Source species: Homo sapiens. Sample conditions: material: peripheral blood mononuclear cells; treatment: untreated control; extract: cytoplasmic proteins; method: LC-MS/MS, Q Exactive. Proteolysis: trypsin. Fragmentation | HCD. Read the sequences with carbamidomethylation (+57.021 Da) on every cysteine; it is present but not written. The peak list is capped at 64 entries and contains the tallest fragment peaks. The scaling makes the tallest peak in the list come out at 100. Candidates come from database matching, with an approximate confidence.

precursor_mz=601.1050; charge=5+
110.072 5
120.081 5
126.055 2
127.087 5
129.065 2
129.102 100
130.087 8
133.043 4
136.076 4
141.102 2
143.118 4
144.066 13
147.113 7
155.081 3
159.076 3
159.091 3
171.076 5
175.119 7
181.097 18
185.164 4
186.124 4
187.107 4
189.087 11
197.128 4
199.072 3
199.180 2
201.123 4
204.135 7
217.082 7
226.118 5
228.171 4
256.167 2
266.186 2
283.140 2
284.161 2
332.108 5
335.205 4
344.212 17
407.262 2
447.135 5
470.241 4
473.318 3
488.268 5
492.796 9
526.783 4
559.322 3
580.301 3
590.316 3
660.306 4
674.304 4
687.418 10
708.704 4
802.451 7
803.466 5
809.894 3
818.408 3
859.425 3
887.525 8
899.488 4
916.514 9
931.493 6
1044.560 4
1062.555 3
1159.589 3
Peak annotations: 147.113 y1 +K; 204.135 y2 +G; 687.418 y6; 344.212 y6^2; 802.451 y7 +D; 931.493 y8 +E; 1044.560 y9 +L; 1159.589 y10 +D; 580.301 y10^2; 660.306 y11^2 +C; 809.894 y14^2 +GNK; 859.425 y15^2 +V; 129.102 y1-H2O; 130.087 y1-NH3; 186.124 y2-H2O; 187.107 y2-NH3; 335.205 y6-H2O^2; 127.087 b2-H2O^2; 256.167 int VVG; 133.043 Imm-C(cam)
Interpretation: [Carbamyl]-VKDTEDVPMILVGNKCDLEDERVVGK
Confidence in the match: 90%
Alternative assignments: nothing close
Mods: carbamylation on the N-terminus; Chemical formula: C126H213N35O45S2; Calculated mass: 3000.4896 Da; Mass error: -0.3 ppm; Taxon: Homo sapiens; Neutral mass: 3000.489 Da; Order not shown by the fragments: V1-L11, G13-K15, E21-V24